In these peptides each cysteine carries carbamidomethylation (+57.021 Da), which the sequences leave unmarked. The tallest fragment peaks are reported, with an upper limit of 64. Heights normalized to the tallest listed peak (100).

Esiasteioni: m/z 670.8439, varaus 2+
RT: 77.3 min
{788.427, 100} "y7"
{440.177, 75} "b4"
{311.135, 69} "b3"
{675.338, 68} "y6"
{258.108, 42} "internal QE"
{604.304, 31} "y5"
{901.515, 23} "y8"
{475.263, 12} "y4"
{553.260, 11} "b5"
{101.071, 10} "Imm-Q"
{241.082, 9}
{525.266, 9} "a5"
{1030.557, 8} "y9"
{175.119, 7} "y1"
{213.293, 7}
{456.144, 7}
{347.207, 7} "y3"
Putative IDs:
  [Gln->pyro-Glu]-QAQEILAEQATR, 99%
Matched intensity: 95%
Bonds covered: 8 of 11
From protein: 30S ribosomal protein S2 (rpsB, A0ACD4B1K3)
Protein positions: 75-86
Observed mass: 1339.673 Da

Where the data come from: Taxonomy: Microbacterium sp. Conditions of this sample: strain: Viu2A. Proteolytic enzyme: trypsin. The instrument in this experiment was Q Exactive HF.